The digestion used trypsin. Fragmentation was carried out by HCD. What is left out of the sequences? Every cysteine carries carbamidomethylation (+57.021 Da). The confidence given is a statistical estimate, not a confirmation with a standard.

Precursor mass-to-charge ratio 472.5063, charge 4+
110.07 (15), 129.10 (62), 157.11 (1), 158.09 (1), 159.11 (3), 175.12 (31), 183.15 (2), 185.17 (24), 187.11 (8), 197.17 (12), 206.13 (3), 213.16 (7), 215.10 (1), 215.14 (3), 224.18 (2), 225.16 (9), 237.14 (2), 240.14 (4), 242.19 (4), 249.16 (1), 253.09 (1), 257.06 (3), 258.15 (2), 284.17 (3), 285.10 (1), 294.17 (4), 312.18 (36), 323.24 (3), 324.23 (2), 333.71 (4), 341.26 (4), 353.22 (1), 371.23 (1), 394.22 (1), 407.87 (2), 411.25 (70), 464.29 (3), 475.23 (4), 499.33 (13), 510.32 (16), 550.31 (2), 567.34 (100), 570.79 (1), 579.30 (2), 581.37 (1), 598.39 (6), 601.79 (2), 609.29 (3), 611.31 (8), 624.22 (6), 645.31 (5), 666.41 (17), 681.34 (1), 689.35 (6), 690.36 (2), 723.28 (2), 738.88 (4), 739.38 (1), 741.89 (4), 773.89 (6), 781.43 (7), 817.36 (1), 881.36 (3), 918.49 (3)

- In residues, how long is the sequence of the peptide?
  17 residues.

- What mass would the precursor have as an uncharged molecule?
  1885.996 Da, the result of (m/z minus 1.00728) times 4.

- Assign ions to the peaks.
  175.12 y1+, 312.18 y2+, 411.25 y3+, 206.13 y3++, 510.32 y4+, 567.34 y5+, 284.17 y5++, 666.41 y6+, 333.71 y6++, 781.43 y7+, 918.49 y8+, 645.31 y11++, 773.89 y14++, 242.19 b2+, 341.26 b3+, 499.33 b5+, 598.39 b6+, 611.31 b11++, 407.87 b11+++, 689.35 b13++, 738.88 b14++, 157.11 y1-H2O+, 158.09 y1-NH3+, 294.17 y2-H2O+, 394.22 y3-NH3+, 550.31 y5-NH3+, 741.89 y14-CH4SO++, 224.18 b2-H2O+, 225.16 b2-NH3+, 323.24 b3-H2O+, 324.23 b3-NH3+, 581.37 b6-NH3+, 159.11 internal VS-CO, 185.17 internal LV-CO, 187.11 internal VS, 213.16 internal LV, 215.10 internal DV, 237.14 internal VH, 240.14 internal VSA-H2O, 253.09 internal HD, 258.15 internal VSA, 285.10 internal HM(+15.99), 371.23 internal LVSA, 110.07 imm(H)

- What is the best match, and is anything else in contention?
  {"KLVSAVSHM(+15.99)HDVGVVHR": "99%"}

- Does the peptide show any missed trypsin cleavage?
  missed=1; after K1.

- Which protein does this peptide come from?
  Ribosomal protein S6 kinase alpha-5 (RPS6KA5, O75582), residues 527 to 543.